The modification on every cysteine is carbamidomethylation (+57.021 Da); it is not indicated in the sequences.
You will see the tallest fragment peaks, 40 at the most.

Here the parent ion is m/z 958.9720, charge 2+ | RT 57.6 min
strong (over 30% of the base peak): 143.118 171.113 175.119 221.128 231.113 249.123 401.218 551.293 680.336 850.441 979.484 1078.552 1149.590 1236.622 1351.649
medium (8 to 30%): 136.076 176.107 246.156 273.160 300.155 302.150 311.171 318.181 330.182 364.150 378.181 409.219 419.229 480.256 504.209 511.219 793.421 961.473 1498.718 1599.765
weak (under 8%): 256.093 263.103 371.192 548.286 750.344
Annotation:
175.119  y1
246.156  y2
409.219  y3
480.256  y4
551.293  y5
680.336  y6
793.421  y7
850.441  y8
979.484  y9
1078.552  y10
1149.590  y11
1236.622  y12
1351.649  y13
1498.718  y14
1599.765  y15
171.113  b2
318.181  b3
419.229  b4
961.473  y9-H2O
401.218  b4-H2O
548.286  b5-H2O
750.344  b7-H2O
143.118  a2
221.128  int. FT-CO
231.113  int. FT-H2O
249.123  int. FT
263.103  int. FD
300.155  int. AVE
364.150  int. TFD
371.192  int. GLEA
511.219  int. FTFD
136.076  imm Y
Ranking:
1) AVFTFDSAVEGLEAAYAR: 99%
Modified residues: none | Elemental formula: C87H129N21O28 | Calculated monoisotopic mass: 1915.9316 Da | Mass error: -1.1 ppm | Explained intensity: 92% | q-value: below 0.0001 | Stretches of unproven order: A1-V2

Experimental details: The sample was obtained from Aliivibrio salmonicida LFI1238. Sample details: strain: LFI1238; medium: minimal medium with 1% beta-chitin as sole carbon source; time: mid-exponential phase. Proteolysis: trypsin. The mass spectrometer used was Q Exactive, with HCD as the fragmentation method.